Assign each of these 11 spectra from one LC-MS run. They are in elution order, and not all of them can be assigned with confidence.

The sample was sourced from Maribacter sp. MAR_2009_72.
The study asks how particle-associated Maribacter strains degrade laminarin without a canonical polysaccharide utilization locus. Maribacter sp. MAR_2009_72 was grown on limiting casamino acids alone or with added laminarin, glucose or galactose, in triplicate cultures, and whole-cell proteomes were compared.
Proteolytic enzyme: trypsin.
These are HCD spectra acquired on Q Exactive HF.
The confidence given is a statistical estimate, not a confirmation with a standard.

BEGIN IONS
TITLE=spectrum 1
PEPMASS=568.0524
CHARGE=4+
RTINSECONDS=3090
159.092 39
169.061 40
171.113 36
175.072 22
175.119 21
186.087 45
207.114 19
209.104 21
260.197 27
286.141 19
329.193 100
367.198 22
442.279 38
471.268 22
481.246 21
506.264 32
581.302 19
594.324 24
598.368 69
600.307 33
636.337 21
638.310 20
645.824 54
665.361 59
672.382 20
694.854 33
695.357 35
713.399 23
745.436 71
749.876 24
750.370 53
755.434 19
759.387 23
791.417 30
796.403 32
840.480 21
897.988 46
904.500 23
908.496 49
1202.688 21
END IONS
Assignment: GISSEN(deam)GIAHVLNSSLNKGEIK as its M+1 isotope
ID confidence: 70%
Alternatives: nothing close
Fragment matches:
b2 171.113
y2 260.197
b12-18(2+) 581.302
b13-18(2+) 638.310
y14(2+) 755.434
y16(2+) 840.480
y17(2+) 897.988
y11 1202.688

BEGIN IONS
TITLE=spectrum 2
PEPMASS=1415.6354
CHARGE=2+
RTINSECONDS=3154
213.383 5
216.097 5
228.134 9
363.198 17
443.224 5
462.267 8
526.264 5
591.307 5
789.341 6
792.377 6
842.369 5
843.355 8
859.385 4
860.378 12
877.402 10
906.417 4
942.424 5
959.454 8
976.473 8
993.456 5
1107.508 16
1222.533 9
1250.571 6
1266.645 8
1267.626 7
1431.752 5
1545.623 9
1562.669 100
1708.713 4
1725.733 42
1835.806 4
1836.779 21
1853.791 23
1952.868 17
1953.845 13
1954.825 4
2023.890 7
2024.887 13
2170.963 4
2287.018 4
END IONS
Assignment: NLNTTDFAVQYPNEDNSNSNEVSTR as its M+1 isotope
ID confidence: 99%
Alternatives: nothing close
Modifications: none
Molecular formula: C116H177N35O48
Theoretical neutral mass: 2828.2485 Da
Matched intensity: 80%
Order taken from the database: N1-L2, N3-T4, T5-D6, P12-E14, S19-N20, S23-R25
Fragment matches:
NT internal 216.097
b2 228.134
y3 363.198
b4 443.224
y4 462.267
b5-18 526.264
y5 591.307
b7-17 789.341
y7 792.377
b8-18 859.385
b8-17 860.378
b8 877.402
y8 906.417
b9-17 959.454
b9 976.473
y9 993.456
y10 1107.508
y11 1222.533
b11-17 1250.571
y14-17 1545.623
y14 1562.669
y15-17 1708.713
y15 1725.733
y16 1853.791
y17 1952.868
y18 2023.890
y18 iso1 2024.887
y19 2170.963

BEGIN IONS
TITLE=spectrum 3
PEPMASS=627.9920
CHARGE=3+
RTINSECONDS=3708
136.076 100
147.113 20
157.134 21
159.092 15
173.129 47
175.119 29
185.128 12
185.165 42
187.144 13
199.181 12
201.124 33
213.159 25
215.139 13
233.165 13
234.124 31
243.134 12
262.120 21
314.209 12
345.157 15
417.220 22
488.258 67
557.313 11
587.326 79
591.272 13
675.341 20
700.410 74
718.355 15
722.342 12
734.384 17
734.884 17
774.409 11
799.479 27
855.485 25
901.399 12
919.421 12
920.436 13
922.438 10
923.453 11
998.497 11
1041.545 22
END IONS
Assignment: NFTIDPSGSYVLVANQR as its M+1 isotope
ID confidence: 99%
Alternatives: nothing close
Modifications: none
Molecular formula: C83H129N23O27
Theoretical neutral mass: 1879.9428 Da
Matched intensity: 60%
Order taken from the database: N1-F2, T3-D5, P6-S9, N15-Q16
Fragment matches:
immonium Y 136.076
y1 175.119
VL-28 internal 185.165
TI-28 internal 187.144
VL internal 213.159
TI internal 215.139
a2 234.124
b2 262.120
b3-18 345.157
y3 417.220
y4 488.258
y5 587.326
b5 591.272
y6 700.410
y7 799.479
b9-18 901.399
b9 919.421

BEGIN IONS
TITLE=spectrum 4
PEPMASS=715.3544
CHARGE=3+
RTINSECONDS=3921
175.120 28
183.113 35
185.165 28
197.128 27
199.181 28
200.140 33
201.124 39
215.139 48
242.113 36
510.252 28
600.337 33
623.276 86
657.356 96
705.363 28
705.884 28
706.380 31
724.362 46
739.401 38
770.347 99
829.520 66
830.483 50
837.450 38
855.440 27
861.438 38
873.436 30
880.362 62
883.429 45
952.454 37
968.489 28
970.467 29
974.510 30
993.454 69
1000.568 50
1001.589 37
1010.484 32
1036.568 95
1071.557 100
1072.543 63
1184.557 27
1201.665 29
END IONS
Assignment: RSYTDFLSTPTYTVFSEK as its M+2 isotope
ID confidence: 90%
Alternatives: nothing close
Modifications: none
Molecular formula: C98H144N22O32
Theoretical neutral mass: 2141.0317 Da
Matched intensity: 24%
Order taken from the database: S2-D5, T9-T11, Y12-V14, F15-K18
Fragment matches:
y4 510.252
b5 623.276
b6 770.347
y7 873.436
b7 883.429
b8-18 952.454
b8 970.467
y17(2+) 993.454

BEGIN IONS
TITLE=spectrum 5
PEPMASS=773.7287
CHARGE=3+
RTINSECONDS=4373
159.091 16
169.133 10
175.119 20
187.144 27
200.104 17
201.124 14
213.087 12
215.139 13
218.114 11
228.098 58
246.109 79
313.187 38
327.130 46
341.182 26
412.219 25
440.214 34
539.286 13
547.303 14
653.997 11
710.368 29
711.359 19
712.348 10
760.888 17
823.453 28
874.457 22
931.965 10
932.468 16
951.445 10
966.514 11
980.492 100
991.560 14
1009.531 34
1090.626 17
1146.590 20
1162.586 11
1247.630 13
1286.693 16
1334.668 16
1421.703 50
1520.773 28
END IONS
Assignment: SGTLPDNIVSSTHWLYMIQR as its M+1 isotope
ID confidence: 99%
Alternatives: nothing close
Modifications: none
Molecular formula: C103H160N28O31S
Theoretical neutral mass: 2317.1525 Da
Matched intensity: 79%
Order taken from the database: S1-T3, N7-I8, M17-Q19
Fragment matches:
immonium W 159.091
y1 175.119
TL-28 internal 187.144
PD internal 213.087
TL internal 215.139
a3 218.114
b3-18 228.098
b3 246.109
PDN internal 327.130
b4-18 341.182
LPDN internal 440.214
PDNIV internal 539.286
y4 547.303
y5 710.368
y11(2+) 711.359
y12(2+) 760.888
y6 823.453
y14(2+) 874.457
y15(2+) 931.965
y15(2+) iso1 932.468
y16(2+) 980.492
y7 1009.531
y8 1146.590
y9 1247.630
y10 1334.668
y11 1421.703
y12 1520.773

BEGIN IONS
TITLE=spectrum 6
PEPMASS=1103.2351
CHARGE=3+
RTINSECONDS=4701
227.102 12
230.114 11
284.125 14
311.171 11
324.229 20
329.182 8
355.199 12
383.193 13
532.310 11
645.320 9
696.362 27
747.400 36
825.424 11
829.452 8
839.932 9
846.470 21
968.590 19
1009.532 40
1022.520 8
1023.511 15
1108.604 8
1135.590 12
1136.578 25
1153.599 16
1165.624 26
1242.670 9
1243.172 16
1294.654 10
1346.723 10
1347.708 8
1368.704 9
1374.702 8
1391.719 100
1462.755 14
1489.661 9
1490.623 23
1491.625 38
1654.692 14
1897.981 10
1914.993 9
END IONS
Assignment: QTVFADQLHLPIGFEFAPEGVYVSQGTNLK as its M+2 isotope
ID confidence: 90%
Alternatives: nothing close
Modifications: none
Molecular formula: C153H229N37O45
Theoretical neutral mass: 3304.6768 Da
Matched intensity: 69%
Order taken from the database: Q1-T2, F4-L10, P11-F16, S24-Q25, G26-K30
Fragment matches:
PE internal 227.102
b2 230.114
PEG internal 284.125
b3-18 311.171
LPI internal 324.229
b3 329.182
PEGV internal 383.193
y5 532.310
y13(2+) 696.362
y7 747.400
b15-18(2+) 839.932
y8 846.470
y9 1009.532
y10 1108.604
b10-18 1135.590
b10-17 1136.578
b10 1153.599
y11 1165.624
y12 1294.654
b12-17 1346.723
y13-17 1374.702
y13 1391.719
y14 1462.755
b17 1914.993

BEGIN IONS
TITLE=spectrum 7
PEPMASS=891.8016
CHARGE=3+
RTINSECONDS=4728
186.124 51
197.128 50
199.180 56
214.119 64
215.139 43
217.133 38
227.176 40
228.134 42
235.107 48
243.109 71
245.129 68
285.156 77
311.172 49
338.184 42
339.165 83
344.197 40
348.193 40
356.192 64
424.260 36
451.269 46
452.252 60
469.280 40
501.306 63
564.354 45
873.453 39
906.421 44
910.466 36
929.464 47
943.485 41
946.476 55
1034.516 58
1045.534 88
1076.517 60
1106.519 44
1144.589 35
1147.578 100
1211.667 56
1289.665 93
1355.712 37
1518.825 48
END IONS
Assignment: QNILIPFVKEENVAFFYTELEK as its M+2 isotope
ID confidence: 70%
Alternatives: QNILIPFVKEEN(deam)VAFFYTELEK as its M+1 isotope, probability 20%
Either deamidation, or the instrument picked a heavier isotope.
Fragment matches (best match):
b2 243.109
NVA internal 285.156
b3-18 338.184
b3-17 339.165
PFV internal 344.197
b3 356.192
b4-18 451.269
b4-17 452.252
b4 469.280
b5-18 564.354
y7 929.464
y17(2+) 1045.534
y8 1076.517
y9 1147.578

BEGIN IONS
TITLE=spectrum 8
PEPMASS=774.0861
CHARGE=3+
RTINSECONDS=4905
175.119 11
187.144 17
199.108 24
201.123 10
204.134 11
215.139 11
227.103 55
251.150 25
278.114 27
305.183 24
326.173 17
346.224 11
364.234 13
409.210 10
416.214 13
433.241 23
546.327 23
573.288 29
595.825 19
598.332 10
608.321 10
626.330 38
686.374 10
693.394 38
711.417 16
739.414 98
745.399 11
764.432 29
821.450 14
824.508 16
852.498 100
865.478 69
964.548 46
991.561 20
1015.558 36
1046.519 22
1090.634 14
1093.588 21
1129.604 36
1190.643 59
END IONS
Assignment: HLLFDLIYNPEVTAFLQTGK as its M+1 isotope
ID confidence: 99%
Alternatives: nothing close
Modifications: none
Molecular formula: C110H167N25O30
Theoretical neutral mass: 2318.2311 Da
Matched intensity: 84%
Order taken from the database: H1-L2, F4-D5, G19-K20
Fragment matches:
PE-28 internal 199.108
VT internal 201.123
y2 204.134
PE internal 227.103
b2 251.150
YN internal 278.114
y3 305.183
PEV internal 326.173
b3-18 346.224
b3 364.234
y4-17 416.214
y4 433.241
y5 546.327
y11(2+) 595.825
a5 598.332
b5-18 608.321
b5 626.330
y6 693.394
a6 711.417
b6 739.414
y7 764.432
a7 824.508
b7 852.498
y8 865.478
y9 964.548
b8 1015.558
y10 1093.588
b9 1129.604
y11 1190.643

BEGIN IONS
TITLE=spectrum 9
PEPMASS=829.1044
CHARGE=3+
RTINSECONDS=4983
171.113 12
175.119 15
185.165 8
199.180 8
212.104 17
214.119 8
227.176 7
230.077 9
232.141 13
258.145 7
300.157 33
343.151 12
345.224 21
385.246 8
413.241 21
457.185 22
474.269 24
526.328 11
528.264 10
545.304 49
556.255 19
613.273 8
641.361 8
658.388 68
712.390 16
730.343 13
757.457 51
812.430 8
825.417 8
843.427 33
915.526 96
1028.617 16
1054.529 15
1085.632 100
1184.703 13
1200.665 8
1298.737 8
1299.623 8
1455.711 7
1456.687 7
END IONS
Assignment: LGELLDAMPNMNVGISAVIAELGR as its M+2 isotope
ID confidence: 90%
Alternatives: nothing close
Modifications: none
Molecular formula: C107H183N29O34S2
Theoretical neutral mass: 2482.2924 Da
Matched intensity: 91%
Order taken from the database: L1-G2, P9-N10, S16-A17
Fragment matches:
b2 171.113
y1 175.119
LL-28 internal 199.180
PN internal 212.104
NV internal 214.119
LL internal 227.176
y2 232.141
GIS internal 258.145
b3 300.157
y3 345.224
a4 385.246
b4 413.241
PNMN internal 457.185
y4 474.269
b5 526.328
y5 545.304
PNMNV internal 556.255
b6 641.361
y6 658.388
b7 712.390
y7 757.457
y16-17(2+) 812.430
b8-18 825.417
b8 843.427
y9 915.526
y10 1028.617
b10 1054.529
y11 1085.632
y12 1184.703
y13 1298.737
b12 1299.623
b14 1455.711

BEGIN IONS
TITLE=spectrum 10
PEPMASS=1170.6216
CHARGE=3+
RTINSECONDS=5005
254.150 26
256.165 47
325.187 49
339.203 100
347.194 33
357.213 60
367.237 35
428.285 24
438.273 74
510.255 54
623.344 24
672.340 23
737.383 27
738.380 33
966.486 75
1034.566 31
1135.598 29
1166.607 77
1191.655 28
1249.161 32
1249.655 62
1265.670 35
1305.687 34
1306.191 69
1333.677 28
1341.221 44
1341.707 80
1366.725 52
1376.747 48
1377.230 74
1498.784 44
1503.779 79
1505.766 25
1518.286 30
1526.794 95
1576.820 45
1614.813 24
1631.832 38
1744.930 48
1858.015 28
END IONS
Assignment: LAATVGDQAALDIYTFLLQHTVSITQNLYAEK as its M+2 isotope
ID confidence: 99%
Alternatives: nothing close
Modifications: none
Molecular formula: C159H251N39O50
Theoretical neutral mass: 3506.8297 Da
Matched intensity: 76%
Order taken from the database: L1-A3, G6-Q8, I13-T15, Q19-H20, S23-I24, T25-Q26, A30-K32
Fragment matches:
b3 256.165
b4-18 339.203
y3 347.194
b4 357.213
b5-18 438.273
y4 510.255
y5 623.344
y6 737.383
b8-18 738.380
y8 966.486
y10 1166.607
y20(2+) 1191.655
y21(2+) 1249.161
y21(2+) iso1 1249.655
y11 1265.670
y22(2+) 1305.687
y22(2+) iso1 1306.191
y23(2+) 1341.221
y12 1366.725
y24(2+) 1376.747
b26-18(2+) 1377.230
b15 1503.779
y27-17(2+) 1518.286
y27(2+) 1526.794
y14-17 1614.813
y14 1631.832
y15 1744.930
y16 1858.015

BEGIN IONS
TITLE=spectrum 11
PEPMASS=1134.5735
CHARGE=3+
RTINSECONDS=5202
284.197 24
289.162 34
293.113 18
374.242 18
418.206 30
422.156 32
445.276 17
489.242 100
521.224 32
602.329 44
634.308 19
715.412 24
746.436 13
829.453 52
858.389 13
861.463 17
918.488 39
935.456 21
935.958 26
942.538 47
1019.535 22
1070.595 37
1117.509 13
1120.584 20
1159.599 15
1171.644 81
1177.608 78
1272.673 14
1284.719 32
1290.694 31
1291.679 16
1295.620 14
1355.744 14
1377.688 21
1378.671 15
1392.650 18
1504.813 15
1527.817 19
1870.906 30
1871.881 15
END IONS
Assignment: YEEVILNYAEALFETSGDALTQLNLIAENR as its M+2 isotope
ID confidence: 98%
Alternatives: nothing close
Modifications: none
Molecular formula: C151H235N37O52
Theoretical neutral mass: 3398.6882 Da
Matched intensity: 54%
Order taken from the database: Y1-E2, L6-A11, L12-S16, G17-A19, N29-R30
Fragment matches:
y2 289.162
b2 293.113
y3 418.206
b3 422.156
y4 489.242
b4 521.224
y5 602.329
b5 634.308
y6 715.412
y7 829.453
y8 942.538
y9 1070.595
y10 1171.644
y11 1284.719
b11 1295.620
y14 1527.817